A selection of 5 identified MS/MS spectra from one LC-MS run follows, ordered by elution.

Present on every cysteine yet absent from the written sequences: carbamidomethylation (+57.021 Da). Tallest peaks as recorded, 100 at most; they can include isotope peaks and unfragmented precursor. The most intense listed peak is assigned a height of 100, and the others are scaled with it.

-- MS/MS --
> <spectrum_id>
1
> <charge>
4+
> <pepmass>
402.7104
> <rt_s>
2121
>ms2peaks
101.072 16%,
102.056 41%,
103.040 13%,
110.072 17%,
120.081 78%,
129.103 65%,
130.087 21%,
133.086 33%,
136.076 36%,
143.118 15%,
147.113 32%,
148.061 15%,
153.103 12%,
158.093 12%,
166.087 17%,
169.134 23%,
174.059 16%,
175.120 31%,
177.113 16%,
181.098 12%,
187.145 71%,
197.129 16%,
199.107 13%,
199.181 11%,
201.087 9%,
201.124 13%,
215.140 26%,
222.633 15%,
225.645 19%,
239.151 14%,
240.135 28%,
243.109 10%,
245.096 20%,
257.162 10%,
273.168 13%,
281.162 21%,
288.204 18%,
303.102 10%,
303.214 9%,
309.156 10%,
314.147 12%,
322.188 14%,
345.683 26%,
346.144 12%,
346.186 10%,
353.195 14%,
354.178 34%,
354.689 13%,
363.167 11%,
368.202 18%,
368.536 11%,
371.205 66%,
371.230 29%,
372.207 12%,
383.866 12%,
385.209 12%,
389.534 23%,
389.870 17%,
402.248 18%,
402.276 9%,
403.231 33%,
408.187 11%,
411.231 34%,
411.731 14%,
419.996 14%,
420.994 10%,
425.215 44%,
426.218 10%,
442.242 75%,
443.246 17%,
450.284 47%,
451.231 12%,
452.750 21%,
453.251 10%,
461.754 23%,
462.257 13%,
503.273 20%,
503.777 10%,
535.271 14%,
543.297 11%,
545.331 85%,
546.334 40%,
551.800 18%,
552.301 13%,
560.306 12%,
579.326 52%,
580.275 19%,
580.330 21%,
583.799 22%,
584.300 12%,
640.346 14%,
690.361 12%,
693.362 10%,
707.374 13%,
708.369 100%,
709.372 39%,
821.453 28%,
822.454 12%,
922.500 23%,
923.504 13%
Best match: KQNAPM[+15.9949]TLEEFRK
ID confidence: confident
Intensity explained: 65%
Backbone bonds with an ion: 11 of 12
Residues the ladder does not order: K1-Q2
Ions assigned: 101.072 immonium Q, 102.056 immonium E, 120.081 immonium F, 129.103 y1-H2O, 130.087 y1-NH3, 147.113 y1, 187.145 internal TL-CO, 197.129 internal TL-H2O, 215.140 internal TL, 225.645 y3^2, 239.151 b2-H2O, 240.135 b2-NH3, 243.109 internal QN, 245.096 internal PM[+15.9949], 257.162 b2, 281.162 y4-H2O^2, 303.214 y2, 314.147 internal QNA, 345.683 y5-H2O^2, 346.144 internal PM[+15.9949]T, 346.186 y5-H2O^2 iso1, 353.195 b3-H2O, 354.178 b3-NH3, 354.689 y5^2, 371.205 b3, 372.207 b3 iso1, 389.534 y9^3, 389.870 y9^3 iso1, 411.231 y6^2, 411.731 y6^2 iso1, 425.215 b4-NH3, 426.218 b4-NH3 iso1, 442.242 b4, 443.246 b4 iso1, 450.284 y3, 451.231 y11^3, 452.750 y7-H2O^2, 453.251 y7-H2O^2 iso1, 461.754 y7^2, 462.257 y7^2 iso1, 503.273 y8-CH4SO^2, 503.777 y8-CH4SO^2 iso1, 535.271 y8^2, 551.800 y9-CH4SO^2, 552.301 y9-CH4SO^2 iso1, 579.326 y4, 580.330 y4 iso1, 583.799 y9^2, 584.300 y9^2 iso1, 690.361 y5-H2O, 708.369 y5, 709.372 y5 iso1, 821.453 y6, 822.454 y6 iso1, 922.500 y7, 923.504 y7 iso1

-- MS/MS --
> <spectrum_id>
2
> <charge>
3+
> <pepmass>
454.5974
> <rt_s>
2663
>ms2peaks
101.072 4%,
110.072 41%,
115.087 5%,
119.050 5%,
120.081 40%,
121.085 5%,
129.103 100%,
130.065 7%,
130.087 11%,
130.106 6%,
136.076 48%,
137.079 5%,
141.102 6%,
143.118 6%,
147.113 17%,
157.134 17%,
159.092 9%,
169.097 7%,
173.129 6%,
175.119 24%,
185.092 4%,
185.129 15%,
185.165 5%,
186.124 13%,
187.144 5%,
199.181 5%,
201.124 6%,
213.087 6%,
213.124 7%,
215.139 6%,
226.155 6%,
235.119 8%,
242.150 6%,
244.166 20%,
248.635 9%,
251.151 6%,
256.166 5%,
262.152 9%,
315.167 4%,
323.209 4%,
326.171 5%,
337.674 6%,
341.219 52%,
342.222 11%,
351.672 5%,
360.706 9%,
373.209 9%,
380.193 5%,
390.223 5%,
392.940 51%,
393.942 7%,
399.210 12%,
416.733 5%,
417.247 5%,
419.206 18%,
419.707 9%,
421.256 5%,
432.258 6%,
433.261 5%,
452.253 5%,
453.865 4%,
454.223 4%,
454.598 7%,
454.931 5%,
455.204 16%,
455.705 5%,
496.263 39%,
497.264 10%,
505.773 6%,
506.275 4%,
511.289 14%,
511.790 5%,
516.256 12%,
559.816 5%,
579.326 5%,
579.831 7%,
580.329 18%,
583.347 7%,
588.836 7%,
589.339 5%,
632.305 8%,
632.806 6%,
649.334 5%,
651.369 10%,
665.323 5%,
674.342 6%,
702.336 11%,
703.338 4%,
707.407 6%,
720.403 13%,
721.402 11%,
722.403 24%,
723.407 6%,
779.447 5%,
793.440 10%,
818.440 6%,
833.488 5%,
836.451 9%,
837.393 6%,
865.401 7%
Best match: GKETLLHLEPPK
ID confidence: confident
Intensity explained: 38%
Backbone bonds with an ion: 8 of 11
Residues the ladder does not order: G1-K2, T4-L5, L8-E9
Ions assigned: 110.072 immonium H, 129.103 y1-H2O, 130.087 y1-NH3, 130.106 y1-H2O iso1, 147.113 y1, 169.097 b2-NH3, 186.124 b2, 226.155 y2-H2O, 244.166 y2, 315.167 b3, 323.209 y3-H2O, 341.219 y3, 342.222 y3 iso1, 360.706 y6^2, 380.193 internal HLE, 390.223 b7^2, 417.247 y7^2, 452.253 y4-H2O, 454.598 precursor^3, 454.931 precursor^3 iso1, 511.289 b9^2, 511.790 b9^2 iso1, 559.816 b10^2, 579.831 y10-H2O^2, 583.347 y5, 588.836 y10^2, 589.339 y10^2 iso1, 720.403 y6, 721.402 y6 iso1, 779.447 b7, 833.488 y7

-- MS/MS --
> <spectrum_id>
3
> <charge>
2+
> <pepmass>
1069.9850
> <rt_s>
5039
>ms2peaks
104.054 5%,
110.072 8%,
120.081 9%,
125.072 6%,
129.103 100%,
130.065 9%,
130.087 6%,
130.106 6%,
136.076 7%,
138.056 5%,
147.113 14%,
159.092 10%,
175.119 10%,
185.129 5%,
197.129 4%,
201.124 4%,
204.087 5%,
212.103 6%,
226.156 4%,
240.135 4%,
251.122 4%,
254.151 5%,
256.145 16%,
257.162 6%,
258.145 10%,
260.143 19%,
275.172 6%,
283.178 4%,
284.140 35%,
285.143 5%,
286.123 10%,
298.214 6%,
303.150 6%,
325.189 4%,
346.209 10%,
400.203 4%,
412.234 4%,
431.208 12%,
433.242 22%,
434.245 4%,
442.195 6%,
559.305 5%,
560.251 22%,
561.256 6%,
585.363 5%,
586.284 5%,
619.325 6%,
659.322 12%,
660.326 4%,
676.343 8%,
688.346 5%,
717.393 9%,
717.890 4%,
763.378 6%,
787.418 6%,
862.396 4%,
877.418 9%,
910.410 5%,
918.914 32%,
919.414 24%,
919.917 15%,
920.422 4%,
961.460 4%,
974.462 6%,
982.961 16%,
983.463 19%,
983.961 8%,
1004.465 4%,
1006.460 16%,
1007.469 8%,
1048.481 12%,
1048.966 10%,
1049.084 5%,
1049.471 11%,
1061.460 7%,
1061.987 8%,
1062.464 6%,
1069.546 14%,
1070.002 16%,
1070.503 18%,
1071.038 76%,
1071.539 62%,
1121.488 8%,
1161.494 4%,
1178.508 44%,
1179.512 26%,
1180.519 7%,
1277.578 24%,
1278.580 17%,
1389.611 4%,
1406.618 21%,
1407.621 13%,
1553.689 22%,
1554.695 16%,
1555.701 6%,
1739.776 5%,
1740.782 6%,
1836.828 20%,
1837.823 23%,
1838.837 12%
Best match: [+43.0058]-MKPWFEVGDENSGWSAQK
ID confidence: confident
Intensity explained: 67%
Backbone bonds with an ion: 17 of 17
Residues the ladder does not order: none
Ions assigned: 104.054 immonium M, 120.081 immonium F, 129.103 y1-H2O, 130.087 y1-NH3, 130.106 y1-H2O iso1, 147.113 y1, 159.092 immonium W, 226.156 internal KP, 256.145 internal PW-CO, 257.162 y2-H2O, 258.145 y2-NH3, 275.172 y2, 284.140 internal PW, 285.143 internal PW iso1, 286.123 b2-NH3, 303.150 b2, 346.209 y3, 400.203 b3, 412.234 internal KPW, 431.208 internal PWF, 433.242 y4, 434.245 y4 iso1, 559.305 internal KPWF, 560.251 internal PWFE, 561.256 internal PWFE iso1, 586.284 b4, 619.325 y5, 659.322 y6-NH3, 660.326 y6-NH3 iso1, 676.343 y6, 763.378 y7, 862.396 b6, 877.418 y8, 910.410 y16-NH3^2, 918.914 y16^2, 919.414 y16^2 iso1, 919.917 y16^2 iso2, 920.422 y16^2 iso3, 961.460 b7, 982.961 y17^2, 983.463 y17^2 iso1, 983.961 y17^2 iso2, 1006.460 y9, 1007.469 y9 iso1, 1121.488 y10, 1161.494 y11-NH3, 1178.508 y11, 1179.512 y11 iso1, 1180.519 y11 iso2, 1277.578 y12, 1278.580 y12 iso1, 1406.618 y13, 1407.621 y13 iso1, 1553.689 y14, 1554.695 y14 iso1, 1555.701 y14 iso2, 1739.776 y15, 1740.782 y15 iso1, 1836.828 y16, 1837.823 y16 iso1, 1838.837 y16 iso2

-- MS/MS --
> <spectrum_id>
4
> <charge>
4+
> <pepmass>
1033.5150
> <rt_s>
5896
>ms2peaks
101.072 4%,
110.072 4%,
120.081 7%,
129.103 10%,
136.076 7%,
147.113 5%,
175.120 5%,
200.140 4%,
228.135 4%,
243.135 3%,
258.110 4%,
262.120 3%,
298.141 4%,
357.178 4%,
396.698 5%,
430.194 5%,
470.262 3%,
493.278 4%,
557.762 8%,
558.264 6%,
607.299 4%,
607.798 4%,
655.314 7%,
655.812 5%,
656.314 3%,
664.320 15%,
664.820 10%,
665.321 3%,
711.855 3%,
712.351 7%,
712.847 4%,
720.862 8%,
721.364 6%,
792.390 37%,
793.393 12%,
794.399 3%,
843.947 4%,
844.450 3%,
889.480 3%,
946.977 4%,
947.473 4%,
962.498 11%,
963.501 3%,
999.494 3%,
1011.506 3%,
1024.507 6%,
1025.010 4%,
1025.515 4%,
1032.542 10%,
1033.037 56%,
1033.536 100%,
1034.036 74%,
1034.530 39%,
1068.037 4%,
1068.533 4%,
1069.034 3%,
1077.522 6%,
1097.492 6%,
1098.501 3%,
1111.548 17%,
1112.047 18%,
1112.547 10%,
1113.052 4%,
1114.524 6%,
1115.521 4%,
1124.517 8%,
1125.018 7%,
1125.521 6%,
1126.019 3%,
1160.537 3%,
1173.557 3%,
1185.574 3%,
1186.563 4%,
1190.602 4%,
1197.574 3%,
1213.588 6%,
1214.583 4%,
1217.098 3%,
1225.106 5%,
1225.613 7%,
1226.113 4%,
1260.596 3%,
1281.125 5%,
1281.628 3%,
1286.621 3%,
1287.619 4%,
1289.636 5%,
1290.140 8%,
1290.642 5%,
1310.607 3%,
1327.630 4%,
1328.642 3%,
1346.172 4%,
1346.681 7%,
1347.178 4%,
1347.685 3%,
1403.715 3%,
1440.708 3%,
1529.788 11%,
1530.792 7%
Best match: QEPLHSTSYAVNILENISSSESSKPIELDGLPSDQFAK
ID confidence: confident
Intensity explained: 54%
Backbone bonds with an ion: 17 of 37
Residues the ladder does not order: Q1-E2, P3-A10, N16-I17, S20-K24, P25-E27, G30-L31, P32-D34, Q35-A37
Ions assigned: 101.072 a1, 110.072 immonium H, 120.081 immonium F, 129.103 y1-H2O, 136.076 immonium Y, 147.113 y1, 200.140 y2-H2O, 228.135 internal NI, 243.135 internal LE, 258.110 b2, 357.178 internal LEN, 396.698 y7^2, 470.262 internal NILE, 493.278 y4, 557.762 b10^2, 558.264 b10^2 iso1, 607.299 b11^2, 607.798 b11^2 iso1, 655.314 b12-H2O^2, 655.812 b12-H2O^2 iso1, 656.314 b12-H2O^2 iso2, 664.320 b12^2, 664.820 b12^2 iso1, 665.321 b12^2 iso2, 711.855 b13-H2O^2, 712.351 y20^3, 720.862 b13^2, 721.364 b13^2 iso1, 792.390 y7, 793.393 y7 iso1, 794.399 y7 iso2, 946.977 b17-NH3^2, 947.473 b17-NH3^2 iso1, 962.498 y9, 963.501 y9 iso1, 1024.507 y19^2, 1025.010 y19^2 iso1, 1025.515 y19^2 iso2, 1068.037 y20^2, 1068.533 y20^2 iso1, 1069.034 y20^2 iso2, 1077.522 y10, 1097.492 b10-NH3, 1098.501 b10-NH3 iso1, 1111.548 y21^2, 1112.047 y21^2 iso1, 1112.547 y21^2 iso2, 1113.052 y21^2 iso3, 1114.524 b10, 1115.521 b10 iso1, 1185.574 b22-NH3^2, 1190.602 y11, 1213.588 b11, 1214.583 b11 iso1, 1225.106 y23^2, 1225.613 y23^2 iso1, 1226.113 y23^2 iso2, 1281.125 y24-NH3^2, 1281.628 y24-NH3^2 iso1, 1289.636 y24^2, 1290.140 y24^2 iso1, 1290.642 y24^2 iso2, 1310.607 b12-NH3, 1327.630 b12, 1328.642 b12 iso1, 1346.172 y25^2, 1346.681 y25^2 iso1, 1347.178 y25^2 iso2, 1347.685 y25^2 iso3, 1440.708 b13, 1529.788 y14, 1530.792 y14 iso1

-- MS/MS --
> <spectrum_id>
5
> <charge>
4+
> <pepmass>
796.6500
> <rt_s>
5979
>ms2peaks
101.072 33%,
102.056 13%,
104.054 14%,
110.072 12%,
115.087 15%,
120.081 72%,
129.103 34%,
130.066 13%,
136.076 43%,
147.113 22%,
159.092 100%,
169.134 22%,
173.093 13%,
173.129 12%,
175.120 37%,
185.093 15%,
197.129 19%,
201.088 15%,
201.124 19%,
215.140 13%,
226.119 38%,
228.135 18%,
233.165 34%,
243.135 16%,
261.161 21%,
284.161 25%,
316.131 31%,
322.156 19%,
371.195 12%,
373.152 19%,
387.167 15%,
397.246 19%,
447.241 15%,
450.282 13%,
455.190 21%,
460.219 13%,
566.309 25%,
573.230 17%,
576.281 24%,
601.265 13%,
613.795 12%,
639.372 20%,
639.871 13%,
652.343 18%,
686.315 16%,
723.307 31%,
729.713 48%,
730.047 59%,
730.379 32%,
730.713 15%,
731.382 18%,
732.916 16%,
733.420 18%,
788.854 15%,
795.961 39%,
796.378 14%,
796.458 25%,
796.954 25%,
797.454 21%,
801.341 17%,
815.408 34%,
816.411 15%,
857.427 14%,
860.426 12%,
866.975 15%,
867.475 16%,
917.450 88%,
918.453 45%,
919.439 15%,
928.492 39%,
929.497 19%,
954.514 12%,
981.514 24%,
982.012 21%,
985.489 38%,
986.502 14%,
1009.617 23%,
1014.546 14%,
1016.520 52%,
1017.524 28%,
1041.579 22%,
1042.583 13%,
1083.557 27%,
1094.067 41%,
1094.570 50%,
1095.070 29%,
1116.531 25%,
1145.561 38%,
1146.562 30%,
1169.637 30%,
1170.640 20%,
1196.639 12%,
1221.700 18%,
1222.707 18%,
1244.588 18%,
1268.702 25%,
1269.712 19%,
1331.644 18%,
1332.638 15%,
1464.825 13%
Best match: AEWADIDPVPQNDGPNPVVQIIYSDKFR
ID confidence: confident
Intensity explained: 45%
Backbone bonds with an ion: 17 of 27
Residues the ladder does not order: A1-E2, A4-D5, P8-V9, P10-Q11, N12-D13, G14-N16, P17-V18, S24-D25, K26-F27
Ions assigned: 101.072 immonium Q, 102.056 immonium E, 120.081 immonium F, 136.076 immonium Y, 159.092 immonium W, 173.093 a2, 175.120 y1, 201.088 b2, 373.152 internal WAD, 387.167 b3, 450.282 y3, 455.190 internal PQND, 573.230 b5, 652.343 y5, 686.315 b6, 729.713 y19^3, 730.047 y19^3 iso1, 730.379 y19^3 iso2, 730.713 y19^3 iso3, 732.916 y12^2, 733.420 y12^2 iso1, 801.341 b7, 815.408 y6, 816.411 y6 iso1, 866.975 y15^2, 867.475 y15^2 iso1, 928.492 y7, 929.497 y7 iso1, 981.514 y17^2, 982.012 y17^2 iso1, 1041.579 y8, 1042.583 y8 iso1, 1094.067 y19^2, 1094.570 y19^2 iso1, 1095.070 y19^2 iso2, 1169.637 y9, 1170.640 y9 iso1, 1268.702 y10, 1269.712 y10 iso1, 1464.825 y12
Further peaks fit a co-eluting peptide: FLWEVGEAEAWVR (2+, m/z 796.40): 261.161 b2, 447.241 b3, 576.281 b4, 731.382 y6, 860.426 y7, 917.450 y8, 1016.520 y9, 1145.561 y10, 1331.644 y11

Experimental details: Species sampled: Homo sapiens. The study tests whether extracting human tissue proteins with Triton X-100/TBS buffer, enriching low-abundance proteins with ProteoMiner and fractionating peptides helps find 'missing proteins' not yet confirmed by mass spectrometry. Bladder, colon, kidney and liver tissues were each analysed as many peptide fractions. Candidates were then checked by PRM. The digest was prepared with trypsin. The method of fragmentation was HCD.